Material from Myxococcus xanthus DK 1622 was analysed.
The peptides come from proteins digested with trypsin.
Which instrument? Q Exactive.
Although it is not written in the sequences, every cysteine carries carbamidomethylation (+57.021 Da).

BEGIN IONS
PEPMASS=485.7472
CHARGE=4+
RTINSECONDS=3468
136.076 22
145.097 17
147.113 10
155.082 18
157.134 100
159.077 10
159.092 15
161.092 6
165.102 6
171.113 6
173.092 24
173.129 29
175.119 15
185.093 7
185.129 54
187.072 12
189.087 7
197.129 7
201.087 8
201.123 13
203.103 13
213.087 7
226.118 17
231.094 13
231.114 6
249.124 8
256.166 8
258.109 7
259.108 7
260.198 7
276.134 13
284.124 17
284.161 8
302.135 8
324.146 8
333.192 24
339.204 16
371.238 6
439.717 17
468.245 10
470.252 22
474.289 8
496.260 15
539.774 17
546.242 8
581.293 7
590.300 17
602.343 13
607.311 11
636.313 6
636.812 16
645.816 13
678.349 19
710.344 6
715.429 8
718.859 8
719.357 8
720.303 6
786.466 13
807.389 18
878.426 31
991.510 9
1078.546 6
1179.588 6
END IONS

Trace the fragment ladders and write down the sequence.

For precursor m/z 485.7472 and charge 4+: neutral mass 1938.960 Da.

Beginning at water plus a proton (19.018), read the y ions from the C-terminus:
y1 147.113: +128.095 = K
y2 333.192: +186.079 = W
y3 470.252: +137.060 = H
y4 607.311: +137.059 = H
y5 678.349: +71.038 = A
y6 807.389: +129.040 = E
y7 878.426: +71.037 = A
y8 991.510: +113.084 = L/I
y9 1078.546: +87.036 = S
y10 1179.588: +101.042 = T
How far from the last y ion to MH+? 760.38 = an unread stretch

The b series is read from the N-terminus and starts from a proton (1.007):
b2 185.129: +184.122 = a gap that could be A + L/I
b3 256.166: +71.037 = A

Given the precursor mass, the b ion at 256.166 and the y ion at 1179.588 break bonds that are 505.22 apart: an unread stretch

Reading, N- to C-terminus: [184.122]A[505.22]TSLAEAHHWK (unresolved stretches are given as masses). L = Leu or Ile.

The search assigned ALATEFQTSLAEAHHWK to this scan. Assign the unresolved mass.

184.122 = AL (calculated 184.121)
505.22 = TEFQ (calculated 505.217)
Calculated mass 1938.959 Da; observed 1938.960 Da.

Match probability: 0.99
Assignments: y1 = 147.113, y2 = 333.192, y3 = 470.252, y4 = 607.311, y5 = 678.349, y6 = 807.389, y7 = 878.426, y7(2+) = 439.717, y8 = 991.510, y8(2+) = 496.260, y9 = 1078.546, y9(2+) = 539.774, y10 = 1179.588, y10(2+) = 590.300, b2 = 185.129, b3 = 256.166, y10-18(2+) = 581.293, y11-17(2+) = 645.816, y12-18(2+) = 718.859, y12-17(2+) = 719.357, b4-18 = 339.204, b5-18 = 468.245, a2 = 157.134, int(AT-28) = 145.097, int(AT-18) = 155.082, int(TS-28) = 161.092, int(AT) = 173.092, int(SL-28) = 173.129, int(TS) = 189.087, int(AE) = 201.087, int(SL) = 201.123, int(FQ) = 276.134, int(ATE-18) = 284.124, int(ATE) = 302.135, int(HW) = 324.146, W immonium = 159.092